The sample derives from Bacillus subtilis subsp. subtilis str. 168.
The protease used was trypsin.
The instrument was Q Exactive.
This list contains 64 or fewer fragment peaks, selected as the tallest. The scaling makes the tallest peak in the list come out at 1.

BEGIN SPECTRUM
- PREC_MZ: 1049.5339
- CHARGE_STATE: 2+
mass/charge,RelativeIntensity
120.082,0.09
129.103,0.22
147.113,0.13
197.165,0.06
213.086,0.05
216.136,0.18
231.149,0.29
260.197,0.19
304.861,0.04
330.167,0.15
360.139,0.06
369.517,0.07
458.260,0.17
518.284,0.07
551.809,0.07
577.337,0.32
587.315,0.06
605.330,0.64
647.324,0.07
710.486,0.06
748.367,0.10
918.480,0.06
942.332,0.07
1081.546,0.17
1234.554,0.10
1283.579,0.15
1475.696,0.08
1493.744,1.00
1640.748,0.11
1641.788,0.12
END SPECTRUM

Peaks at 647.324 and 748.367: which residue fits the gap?
Here the gap is 101.043, a match for threonine (T) with its residue mass of 101.048.

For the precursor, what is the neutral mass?
M = (m/z − 1.00728) × 2 = 2097.053 Da.

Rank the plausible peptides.
1. KSELFPLSDYGLTEEEIK - firm

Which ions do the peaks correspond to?
- F immonium, 120.082
- y1-H2O, 129.103
- y1, 147.113
- b2, 216.136
- y2, 260.197
- internal-SEL, 330.167
- internal-TEE, 360.139
- b4, 458.260
- y4, 518.284
- a5, 577.337
- b5-H2O, 587.315
- b5, 605.330
- y5, 647.324
- y6, 748.367
- y8, 918.480
- y9, 1081.546
- y11, 1283.579
- y13, 1493.744

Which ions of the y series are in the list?
y1, y2, y4, y5, y6, y8, y9, y11 and y13.